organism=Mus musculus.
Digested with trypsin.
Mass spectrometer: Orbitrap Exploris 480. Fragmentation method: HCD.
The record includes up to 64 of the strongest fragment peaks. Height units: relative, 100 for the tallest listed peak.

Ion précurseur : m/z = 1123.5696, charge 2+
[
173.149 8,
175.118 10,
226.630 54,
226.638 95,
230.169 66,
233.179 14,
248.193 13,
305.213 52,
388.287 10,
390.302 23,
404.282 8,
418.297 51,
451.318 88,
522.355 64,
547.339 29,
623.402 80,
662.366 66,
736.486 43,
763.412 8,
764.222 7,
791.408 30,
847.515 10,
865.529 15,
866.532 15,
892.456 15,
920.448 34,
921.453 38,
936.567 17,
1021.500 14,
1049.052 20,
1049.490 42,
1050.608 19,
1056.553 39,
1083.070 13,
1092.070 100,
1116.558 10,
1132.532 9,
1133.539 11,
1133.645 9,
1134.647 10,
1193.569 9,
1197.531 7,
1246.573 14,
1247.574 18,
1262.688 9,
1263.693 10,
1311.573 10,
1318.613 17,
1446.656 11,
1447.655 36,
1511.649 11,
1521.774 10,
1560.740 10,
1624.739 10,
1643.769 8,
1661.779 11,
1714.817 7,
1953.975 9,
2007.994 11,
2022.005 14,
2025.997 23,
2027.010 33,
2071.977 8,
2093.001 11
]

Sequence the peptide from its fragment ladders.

The precursor, m/z 1123.5696 with charge state 2+, has neutral mass 2245.125 Da.

In the y series, reading runs from the C-terminus and begins at water plus a proton (19.018):
y1 451.318: +432.300 = K(+304.21)
y2 522.355: +71.037 = A
y3 623.402: +101.047 = T
y4 736.486: +113.084 = L/I
y5 865.529: +129.043 = E
y6 936.567: +71.038 = A
y7 1050.608: +114.041 = N
Subtract the last y ion from the whole peptide (MH+): 1195.52 = a stretch of undetermined residues

The b series goes from the N-terminus, and its starting value is a proton (1.007):
b1 418.297: +417.290 = L/I with the terminal +304.21
b2 547.339: +129.042 = E
b3 662.366: +115.027 = D
b4 791.408: +129.042 = E
b5 920.448: +129.040 = E
b6 1049.490: +129.042 = E

Across the two ladders, b 1049.490 to the complement of y 1050.608: 147.04 = M(+15.99)

[+304.2071]-LEDEEEM[+15.9949]NAELTAK[+304.2071] is the matched peptide, and its calculated mass is 2245.128 Da. Caveat: nothing in these steps tells L from I.

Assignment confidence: near certain
Ions assigned: 305.213 (cleaved tag), 390.302 (a(1)), 418.297 (b(1)), 451.318 (y(1)), 522.355 (y(2)), 547.339 (b(2)), 623.402 (y(3)), 662.366 (b(3)), 736.486 (y(4)), 763.412 (a(4)), 791.408 (b(4)), 847.515 (y(5)-H2O), 865.529 (y(5)), 866.532 (y(5) 13C), 892.456 (a(5)), 920.448 (b(5)), 921.453 (b(5) 13C), 936.567 (y(6)), 1021.500 (a(6)), 1049.490 (b(6)), 1050.608 (y(7)), 1132.532 (b(7)-CH4SO), 1133.539 (b(7)-CH4SO 13C), 1133.645 (y(8)-CH4SO), 1134.647 (y(8)-CH4SO 13C), 1246.573 (b(8)-CH4SO), 1247.574 (b(8)-CH4SO 13C), 1262.688 (y(9)-CH4SO), 1263.693 (y(9)-CH4SO 13C), 1446.656 (b(10)-CH4SO)